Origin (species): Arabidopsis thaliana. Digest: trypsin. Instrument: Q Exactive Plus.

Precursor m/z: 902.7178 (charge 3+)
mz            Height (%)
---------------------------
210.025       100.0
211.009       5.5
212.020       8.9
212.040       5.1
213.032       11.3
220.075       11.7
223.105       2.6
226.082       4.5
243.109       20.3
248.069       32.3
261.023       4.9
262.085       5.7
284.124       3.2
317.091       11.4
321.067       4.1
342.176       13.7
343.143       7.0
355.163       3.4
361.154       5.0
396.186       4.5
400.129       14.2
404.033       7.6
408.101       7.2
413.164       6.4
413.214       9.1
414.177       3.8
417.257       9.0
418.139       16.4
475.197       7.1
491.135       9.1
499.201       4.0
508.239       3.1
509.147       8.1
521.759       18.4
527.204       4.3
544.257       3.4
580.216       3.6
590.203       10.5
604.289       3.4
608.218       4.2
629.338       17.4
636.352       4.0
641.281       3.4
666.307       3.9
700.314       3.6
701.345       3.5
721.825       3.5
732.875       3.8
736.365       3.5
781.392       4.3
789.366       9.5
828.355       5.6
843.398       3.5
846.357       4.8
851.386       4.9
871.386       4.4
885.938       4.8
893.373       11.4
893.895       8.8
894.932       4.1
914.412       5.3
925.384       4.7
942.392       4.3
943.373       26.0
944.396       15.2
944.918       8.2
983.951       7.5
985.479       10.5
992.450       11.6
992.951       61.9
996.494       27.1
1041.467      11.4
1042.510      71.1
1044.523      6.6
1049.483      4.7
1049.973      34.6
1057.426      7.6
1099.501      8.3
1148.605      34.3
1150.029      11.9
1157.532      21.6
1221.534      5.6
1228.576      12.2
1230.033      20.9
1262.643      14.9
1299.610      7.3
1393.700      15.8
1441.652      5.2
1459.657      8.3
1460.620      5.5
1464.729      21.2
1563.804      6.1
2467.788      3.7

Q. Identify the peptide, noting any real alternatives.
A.
* SC(+57.02)C(+57.02)TVNPGEELC(+57.02)AAN(+0.98)GPVC(+57.02)PDRNK | secure

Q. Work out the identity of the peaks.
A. 417.257 [y3], 629.338 [y5], 789.366 [y6], 985.479 [y8], 1042.510 [y9], 521.759 [y9++], 1157.532 [y10], 1228.576 [y11], 1299.610 [y12], 1459.657 [y13], 851.386 [y15++], 992.951 [y18++], 1049.973 [y19++], 1099.501 [y20++], 1150.029 [y21++], 1230.033 [y22++], 248.069 [b2], 408.101 [b3], 509.147 [b4], 608.218 [b5], 983.951 [y18-H2O++], 1041.467 [y19-NH3++], 1221.534 [y22-NH3++], 491.135 [b4-H2O], 590.203 [b5-H2O], 220.075 [a2], 262.085 [internal-C(+57.02)T], 284.124 [internal-PGE], 321.067 [internal-C(+57.02)C(+57.02)], 343.143 [internal-C(+57.02)TV-H2O], 361.154 [internal-C(+57.02)TV], 413.164 [internal-PGEE], 418.139 [internal-C(+57.02)AAN(+0.98)], 475.197 [internal-C(+57.02)TVN]

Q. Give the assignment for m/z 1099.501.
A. That's y20++ at m/z 1099.501, in other words the last 20 residues (VNPGEELCAANGPVCPDRNK), charge 2+.